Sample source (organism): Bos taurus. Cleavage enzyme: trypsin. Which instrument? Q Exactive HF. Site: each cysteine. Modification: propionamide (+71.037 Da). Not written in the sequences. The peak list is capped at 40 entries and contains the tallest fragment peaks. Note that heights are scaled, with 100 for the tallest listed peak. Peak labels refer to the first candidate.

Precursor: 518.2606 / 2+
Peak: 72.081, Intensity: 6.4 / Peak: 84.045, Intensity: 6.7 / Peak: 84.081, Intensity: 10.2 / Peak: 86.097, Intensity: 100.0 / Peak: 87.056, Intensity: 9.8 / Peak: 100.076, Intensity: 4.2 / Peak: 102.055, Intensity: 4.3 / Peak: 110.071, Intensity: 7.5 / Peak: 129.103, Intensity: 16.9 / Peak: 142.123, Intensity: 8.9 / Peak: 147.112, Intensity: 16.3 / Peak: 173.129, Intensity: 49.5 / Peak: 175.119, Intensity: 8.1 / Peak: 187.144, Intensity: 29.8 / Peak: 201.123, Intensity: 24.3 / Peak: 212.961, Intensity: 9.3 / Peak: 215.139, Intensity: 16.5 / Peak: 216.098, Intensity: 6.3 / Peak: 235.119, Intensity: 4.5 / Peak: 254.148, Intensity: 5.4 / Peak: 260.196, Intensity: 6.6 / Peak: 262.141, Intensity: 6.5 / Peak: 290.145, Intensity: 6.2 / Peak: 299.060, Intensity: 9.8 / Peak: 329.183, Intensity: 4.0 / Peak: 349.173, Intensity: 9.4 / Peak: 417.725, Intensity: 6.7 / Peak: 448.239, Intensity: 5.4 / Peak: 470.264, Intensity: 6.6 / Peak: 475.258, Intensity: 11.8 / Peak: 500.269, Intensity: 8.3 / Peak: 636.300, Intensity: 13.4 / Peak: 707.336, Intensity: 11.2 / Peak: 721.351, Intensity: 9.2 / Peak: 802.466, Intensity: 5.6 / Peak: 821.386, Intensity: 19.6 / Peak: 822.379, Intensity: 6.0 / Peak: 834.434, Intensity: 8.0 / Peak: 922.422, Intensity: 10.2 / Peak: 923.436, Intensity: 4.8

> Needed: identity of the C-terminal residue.
Lysine, K.

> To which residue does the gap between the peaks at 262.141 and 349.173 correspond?
The match is serine (S): gap 87.032, residue mass 87.032.

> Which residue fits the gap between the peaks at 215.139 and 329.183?
A gap of 114.044 fits asparagine (N), residue mass 114.043.

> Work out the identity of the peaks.
| m/z | ion |
|---|---|
| 147.11 | y1+ |
| 262.14 | y2+ |
| 349.17 | y3+ |
| 448.24 | y4+ |
| 290.15 | y5++ |
| 636.30 | y6+ |
| 707.34 | y7+ |
| 821.39 | y8+ |
| 922.42 | y9+ |
| 215.14 | b2+ |
| 329.18 | b3+ |
| 129.10 | y1-H2O+ |
| 187.14 | a2+ |
| 216.10 | internal TN |
| 72.08 | imm. V |
| 84.08 | imm. K-NH3 |
| 86.10 | imm. L/I |
| 87.06 | imm. N |

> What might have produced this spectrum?
ITNAGMVSDK, 0.99

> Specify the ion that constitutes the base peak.
m/z 86.097 is due to imm. L/I, that is, the immonium ion of leucine or isoleucine.

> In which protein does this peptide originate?
Syntaxin-4 (STX4, Q3SWZ3), residues 162 to 171.